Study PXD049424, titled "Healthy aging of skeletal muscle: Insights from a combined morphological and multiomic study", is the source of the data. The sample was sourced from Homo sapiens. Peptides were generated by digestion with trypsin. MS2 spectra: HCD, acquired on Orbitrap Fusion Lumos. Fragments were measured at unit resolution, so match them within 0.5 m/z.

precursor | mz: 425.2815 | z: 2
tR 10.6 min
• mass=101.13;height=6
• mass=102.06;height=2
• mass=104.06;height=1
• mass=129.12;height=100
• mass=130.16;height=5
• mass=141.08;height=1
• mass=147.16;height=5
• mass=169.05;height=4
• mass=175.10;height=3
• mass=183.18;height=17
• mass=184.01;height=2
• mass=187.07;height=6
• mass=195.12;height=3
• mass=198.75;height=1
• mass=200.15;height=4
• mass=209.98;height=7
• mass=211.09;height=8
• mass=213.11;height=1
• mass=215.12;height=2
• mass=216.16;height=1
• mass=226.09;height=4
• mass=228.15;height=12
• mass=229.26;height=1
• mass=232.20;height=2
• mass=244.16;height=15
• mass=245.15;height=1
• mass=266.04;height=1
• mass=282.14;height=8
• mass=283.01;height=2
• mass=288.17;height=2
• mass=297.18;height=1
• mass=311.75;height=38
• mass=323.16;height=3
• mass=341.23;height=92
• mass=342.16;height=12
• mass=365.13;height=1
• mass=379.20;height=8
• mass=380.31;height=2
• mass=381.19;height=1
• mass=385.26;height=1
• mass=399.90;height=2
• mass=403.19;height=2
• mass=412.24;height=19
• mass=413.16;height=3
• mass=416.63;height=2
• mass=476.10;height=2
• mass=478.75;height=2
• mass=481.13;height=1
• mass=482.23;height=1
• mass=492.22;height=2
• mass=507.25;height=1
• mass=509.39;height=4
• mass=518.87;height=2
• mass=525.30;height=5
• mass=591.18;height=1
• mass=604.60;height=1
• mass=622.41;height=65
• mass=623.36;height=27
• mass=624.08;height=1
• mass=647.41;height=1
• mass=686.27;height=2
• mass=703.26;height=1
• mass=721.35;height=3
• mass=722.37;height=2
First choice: KVPLAPPK
Certainty: 99%
Lower-ranked matches: n/a
Elemental formula: C41H72N10O9 | Backbone bonds with an ion: 6 of 7 | Protein: Isoform 12 of Titin (TTN, Q8WZ42-12) | Protein's organism: Homo sapiens | Observed mass: 848.548 Da | Order not shown by the fragments: K1-V2
Peak labels:
  129.12 y1-H2O
  341.23 y3
  622.41 y6
  311.75 y6++
  623.36 y6 isotope
  412.24 y4
  244.16 y2
  228.15 b2
  211.09 b2-NH3
  101.13 a1
  525.30 y5
  147.16 y1
  509.39 b5
  200.15 a2
  226.09 y2-H2O
  413.16 y4 isotope
  323.16 y3-H2O